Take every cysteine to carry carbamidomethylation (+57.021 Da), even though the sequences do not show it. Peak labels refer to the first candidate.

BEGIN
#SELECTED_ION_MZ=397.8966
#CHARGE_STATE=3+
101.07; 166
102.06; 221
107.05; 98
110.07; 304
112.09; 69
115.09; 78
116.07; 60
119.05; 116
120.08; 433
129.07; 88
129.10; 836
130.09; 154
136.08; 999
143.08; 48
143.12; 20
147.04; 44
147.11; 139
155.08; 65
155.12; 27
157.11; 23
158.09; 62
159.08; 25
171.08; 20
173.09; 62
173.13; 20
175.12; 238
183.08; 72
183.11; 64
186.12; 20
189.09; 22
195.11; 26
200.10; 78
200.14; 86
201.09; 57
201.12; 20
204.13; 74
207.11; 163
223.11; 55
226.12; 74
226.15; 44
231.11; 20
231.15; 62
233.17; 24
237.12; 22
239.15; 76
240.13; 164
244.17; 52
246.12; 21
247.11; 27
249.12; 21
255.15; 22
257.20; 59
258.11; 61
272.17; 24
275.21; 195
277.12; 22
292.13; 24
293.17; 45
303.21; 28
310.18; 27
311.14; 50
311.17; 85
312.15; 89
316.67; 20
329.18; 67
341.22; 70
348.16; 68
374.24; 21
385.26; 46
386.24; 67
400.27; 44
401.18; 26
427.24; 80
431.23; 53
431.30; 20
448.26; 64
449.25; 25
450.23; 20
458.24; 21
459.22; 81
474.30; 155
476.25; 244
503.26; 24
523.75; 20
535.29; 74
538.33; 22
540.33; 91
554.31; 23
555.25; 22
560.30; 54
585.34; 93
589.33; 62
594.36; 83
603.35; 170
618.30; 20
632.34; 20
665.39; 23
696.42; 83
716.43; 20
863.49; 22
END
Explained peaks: 147.11 y1, 275.21 y2, 474.30 y4, 603.35 y5, 716.43 y6, 200.14 b2, 329.18 b3, 476.25 b4, 589.33 b5, 129.10 y1-H2O, 130.09 y1-NH3, 257.20 y2-H2O, 385.26 y3-H2O, 386.24 y3-NH3, 585.34 y5-H2O, 293.17 y5-H2O++, 183.11 b2-NH3, 311.17 b3-H2O, 312.15 b3-NH3, 458.24 b4-H2O, 459.22 b4-NH3, 450.23 b8-H2O++, 448.26 a4, 348.16 int(AEF), 101.07 Imm-Q, 102.06 Imm-E, 120.08 Imm-F
Shortlist:
* KAEFIEAQKK: 99%
PTMs: none
Calculated monoisotopic mass: 1190.6659 Da
Protein: Cytochrome oxidase c assembly-domain-containing protein (NCU05551, Q7S712)
Protein positions: 127-136
Taxon: Neurospora crassa
Observed mass: 1190.668 Da

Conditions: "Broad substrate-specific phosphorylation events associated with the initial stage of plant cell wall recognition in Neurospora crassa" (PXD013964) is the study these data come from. The sample is from Neurospora crassa. Sample details: strain: FGSC 2489; genotype: wild type; medium: Vogel's salts, pre-grown on 2% sucrose; treatment: cellobiose; dose: 0.5%; time: 2 minute. Peptides were generated by digestion with trypsin. The measurements were made on Q Exactive.